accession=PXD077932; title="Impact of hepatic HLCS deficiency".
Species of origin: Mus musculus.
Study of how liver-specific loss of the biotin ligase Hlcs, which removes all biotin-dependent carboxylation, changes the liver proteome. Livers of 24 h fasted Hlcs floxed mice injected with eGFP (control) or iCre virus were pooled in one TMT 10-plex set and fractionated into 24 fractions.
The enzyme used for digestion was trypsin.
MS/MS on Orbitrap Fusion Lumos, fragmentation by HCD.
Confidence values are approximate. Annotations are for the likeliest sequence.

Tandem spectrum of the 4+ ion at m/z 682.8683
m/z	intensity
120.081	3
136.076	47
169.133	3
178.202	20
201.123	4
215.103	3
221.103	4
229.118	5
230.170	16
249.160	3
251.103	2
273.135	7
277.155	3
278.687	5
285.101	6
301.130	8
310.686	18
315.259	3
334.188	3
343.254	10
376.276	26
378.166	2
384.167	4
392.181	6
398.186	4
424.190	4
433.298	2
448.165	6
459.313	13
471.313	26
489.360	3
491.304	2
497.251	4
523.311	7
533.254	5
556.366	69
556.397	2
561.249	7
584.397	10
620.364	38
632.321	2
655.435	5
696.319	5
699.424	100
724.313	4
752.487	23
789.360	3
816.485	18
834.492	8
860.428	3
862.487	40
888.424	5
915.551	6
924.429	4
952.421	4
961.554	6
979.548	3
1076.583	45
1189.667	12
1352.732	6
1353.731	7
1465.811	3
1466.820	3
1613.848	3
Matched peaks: y1 = 376.276; y2 = 523.311; y3 = 620.364; y3^2 = 310.686; y5 = 816.485; y6 = 979.548; y8^2 = 632.321; b1 = 343.254; b2 = 471.313; b3 = 584.397; b4 = 699.424; b5 = 862.487; b6 = 961.554; b7 = 1076.583; b8 = 1189.667; b9 = 1352.732; b10 = 1465.811; y2-64 = 459.313; y3-64 = 556.366; y3-64^2 = 278.687; y4-64 = 655.435; y5-64 = 752.487; y6-64 = 915.551; a1 = 315.259; a3 = 556.397; a5 = 834.492; internal LD-28 = 201.123; internal VD = 215.103; internal LD = 229.118; internal LY-28 = 249.160; internal HY-28 = 273.135; internal LY = 277.155; internal M[+15.9949]H = 285.101; internal HY = 301.130; internal DYV = 378.166; internal LDY = 392.181; internal IM[+15.9949]H = 398.186; internal YIM[+15.9949] = 424.190; internal M[+15.9949]HY = 448.165; internal HYPV = 497.251; internal YIM[+15.9949]H = 561.249; imm Y = 136.076; whole tag = 230.170; b9 M+1 = 1353.731; b10 M+1 = 1466.820
Proposed peptides:
1. [+229.1629]-LQLDYVDLYIM[+15.9949]HYPVPM[+15.9949]K[+229.1629] - very high, 99%
Mods: a TMT 6/10/11-plex tag on the N-terminus, oxidation on M11, oxidation on M17 and a TMT 6/10/11-plex tag on K18; Chemical formula: C122[13C]8H200N24[15N]2O33S2; Calculated mass: 2727.4422 Da; Precursor mass error: +0.7 ppm; From protein: Aldo-keto reductase family 1 member C13 (Akr1c13, Q8VC28); Protein's organism: Mus musculus; Order not shown by the fragments: M11-H12, P14-V15